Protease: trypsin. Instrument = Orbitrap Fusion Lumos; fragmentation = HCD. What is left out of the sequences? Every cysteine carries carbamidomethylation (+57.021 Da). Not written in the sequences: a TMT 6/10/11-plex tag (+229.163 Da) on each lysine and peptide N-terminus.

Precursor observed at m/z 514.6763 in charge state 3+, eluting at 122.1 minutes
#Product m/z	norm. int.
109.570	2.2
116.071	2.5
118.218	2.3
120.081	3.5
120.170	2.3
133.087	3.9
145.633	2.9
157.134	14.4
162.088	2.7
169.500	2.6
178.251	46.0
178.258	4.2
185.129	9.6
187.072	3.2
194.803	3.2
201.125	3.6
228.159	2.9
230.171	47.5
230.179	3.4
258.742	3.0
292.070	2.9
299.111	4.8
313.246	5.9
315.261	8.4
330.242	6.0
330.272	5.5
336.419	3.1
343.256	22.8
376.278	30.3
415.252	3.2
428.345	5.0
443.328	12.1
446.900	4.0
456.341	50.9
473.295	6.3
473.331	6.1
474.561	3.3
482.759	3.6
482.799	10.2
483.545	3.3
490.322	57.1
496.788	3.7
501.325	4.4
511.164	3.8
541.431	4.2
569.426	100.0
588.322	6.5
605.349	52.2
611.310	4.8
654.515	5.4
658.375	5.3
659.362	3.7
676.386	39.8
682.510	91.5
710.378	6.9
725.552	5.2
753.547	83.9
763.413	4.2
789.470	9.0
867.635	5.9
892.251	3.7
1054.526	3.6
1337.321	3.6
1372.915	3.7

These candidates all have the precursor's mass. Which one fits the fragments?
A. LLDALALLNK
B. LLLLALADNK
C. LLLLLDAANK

LLLLALADNK, option B. Ion matches (b and y): 4 for A, 10 for B and 6 for C.

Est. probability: 99%
Fragment matches:
mz,ion
157.134,int(LA-CO)
185.129,int(LA)
187.072,int(AD)
230.171,whole tag
315.261,a1
343.256,b1
376.278,y1
428.345,a2
456.341,b2
473.295,y2-NH3
490.322,y2
541.431,a3
569.426,b3
588.322,y3-NH3
605.349,y3
654.515,a4
658.375,y4-H2O
659.362,y4-NH3
676.386,y4
682.510,b4
725.552,a5
753.547,b5
789.470,y5